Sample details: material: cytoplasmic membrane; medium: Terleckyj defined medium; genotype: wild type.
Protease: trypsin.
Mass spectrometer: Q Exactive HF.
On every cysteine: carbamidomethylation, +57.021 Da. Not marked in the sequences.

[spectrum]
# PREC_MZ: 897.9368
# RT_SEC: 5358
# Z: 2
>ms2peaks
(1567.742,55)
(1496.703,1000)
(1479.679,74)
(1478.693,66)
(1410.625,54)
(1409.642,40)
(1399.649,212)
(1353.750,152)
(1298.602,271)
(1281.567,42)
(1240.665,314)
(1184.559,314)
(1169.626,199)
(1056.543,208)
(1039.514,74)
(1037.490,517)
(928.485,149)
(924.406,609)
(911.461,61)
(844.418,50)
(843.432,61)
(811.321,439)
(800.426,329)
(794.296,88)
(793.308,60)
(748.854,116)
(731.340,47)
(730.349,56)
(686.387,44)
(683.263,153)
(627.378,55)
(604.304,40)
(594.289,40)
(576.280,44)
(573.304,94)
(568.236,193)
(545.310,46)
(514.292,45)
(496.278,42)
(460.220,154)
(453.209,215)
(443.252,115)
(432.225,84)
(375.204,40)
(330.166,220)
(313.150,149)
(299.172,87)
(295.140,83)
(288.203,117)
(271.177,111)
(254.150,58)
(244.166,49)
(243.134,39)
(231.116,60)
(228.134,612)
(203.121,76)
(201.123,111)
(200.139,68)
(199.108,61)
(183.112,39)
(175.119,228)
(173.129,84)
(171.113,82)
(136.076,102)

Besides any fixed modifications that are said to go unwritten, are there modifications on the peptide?
No modification to report.

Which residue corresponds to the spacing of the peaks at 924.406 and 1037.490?
Here the gap is 113.084, a match for leucine or isoleucine (L/I) with its residue mass of 113.084.

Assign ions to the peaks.
| m/z | ion |
|---|---|
| 175.119 | y_1 |
| 453.209 | y_3 |
| 568.236 | y_4 |
| 683.263 | y_5 |
| 811.321 | y_6 |
| 924.406 | y_7 |
| 1037.490 | y_8 |
| 1184.559 | y_9 |
| 1298.602 | y_10 |
| 1399.649 | y_11 |
| 1496.703 | y_12 |
| 748.854 | y_12++ |
| 1567.742 | y_13 |
| 228.134 | b_3 |
| 299.172 | b_4 |
| 793.308 | y_6-H2O |
| 794.296 | y_6-NH3 |
| 1281.567 | y_10-NH3 |
| 1478.693 | y_12-H2O |
| 1479.679 | y_12-NH3 |
| 594.289 | b_7-NH3 |
| 200.139 | a_3 |
| 271.177 | a_4 |
| 171.113 | int GL |
| 199.108 | int PT |
| 295.140 | int PTN-H2O |
| 313.150 | int PTN |
| 375.204 | int NFL |
| 460.220 | int PTNF |
| 573.304 | int PTNFL |
| 686.387 | int PTNFLI |
| 136.076 | imm(Y) |

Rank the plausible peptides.
  GGLAPTNFLIQDDYDR (confidence 99%)
Further peaks fit a co-eluting peptide: SLEIIALQQPVSNDLR/2 at m/z 898.50, with b_2 201.123, y_2 288.203, b_3 330.166, b_4 443.252, y_5 604.304, y_7 800.426, y_8 928.485, y_9 1056.543, y_10 1169.626, y_11 1240.665, y_12 1353.750